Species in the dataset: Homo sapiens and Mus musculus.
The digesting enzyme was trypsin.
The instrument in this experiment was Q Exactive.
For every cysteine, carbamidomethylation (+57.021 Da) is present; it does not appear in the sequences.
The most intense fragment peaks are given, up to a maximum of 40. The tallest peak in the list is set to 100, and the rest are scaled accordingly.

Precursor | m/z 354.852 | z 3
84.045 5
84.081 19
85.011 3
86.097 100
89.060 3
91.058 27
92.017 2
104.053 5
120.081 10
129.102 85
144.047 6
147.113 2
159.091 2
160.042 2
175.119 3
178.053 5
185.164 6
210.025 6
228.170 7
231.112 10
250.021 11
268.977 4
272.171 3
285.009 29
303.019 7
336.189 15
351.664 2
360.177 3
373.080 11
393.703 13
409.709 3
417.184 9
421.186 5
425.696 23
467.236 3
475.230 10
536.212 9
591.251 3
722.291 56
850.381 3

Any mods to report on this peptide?
No.

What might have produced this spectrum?
  IVKWDRDM, almost certain

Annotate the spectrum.
84.081 immonium K-NH3, 86.097 immonium L/I, 104.053 immonium M, 159.091 immonium W, 185.164 a(2), 228.170 internal VK, 417.184 y(6)-NH3++, 421.186 y(3), 425.696 y(6)++, 475.230 y(7)++, 536.212 y(4), 722.291 y(5), 850.381 y(6)